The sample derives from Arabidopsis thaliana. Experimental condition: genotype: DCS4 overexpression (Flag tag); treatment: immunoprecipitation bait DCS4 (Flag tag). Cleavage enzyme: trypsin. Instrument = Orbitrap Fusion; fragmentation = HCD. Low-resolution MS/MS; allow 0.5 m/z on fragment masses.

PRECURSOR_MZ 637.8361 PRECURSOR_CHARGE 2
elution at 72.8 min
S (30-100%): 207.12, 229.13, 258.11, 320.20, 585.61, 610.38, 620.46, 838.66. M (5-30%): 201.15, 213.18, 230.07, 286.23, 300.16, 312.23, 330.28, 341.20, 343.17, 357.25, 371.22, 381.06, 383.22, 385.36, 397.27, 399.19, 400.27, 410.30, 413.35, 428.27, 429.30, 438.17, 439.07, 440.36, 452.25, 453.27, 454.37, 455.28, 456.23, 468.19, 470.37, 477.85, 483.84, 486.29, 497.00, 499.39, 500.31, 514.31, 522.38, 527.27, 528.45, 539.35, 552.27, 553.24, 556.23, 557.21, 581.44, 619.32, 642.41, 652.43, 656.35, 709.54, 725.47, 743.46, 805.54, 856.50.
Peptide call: AADLGVESIVIGM [0.99]
Formula: C55H95N13O19S
Calculated monoisotopic mass: 1273.6588 Da
Share of listed intensity explained: 26%
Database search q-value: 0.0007
Peptide ends: one end was not made by the enzyme
Fragment ions: 207.12 = y2+, 320.20 = y3+, 258.11 = b3+, 428.27 = b5+, 656.35 = b7+, 527.27 = b6+, 856.50 = b9+, 743.46 = b8+, 410.30 = b5-H2O+, 371.22 = b4+, 514.31 = y5-H2O+, 619.32 = y6+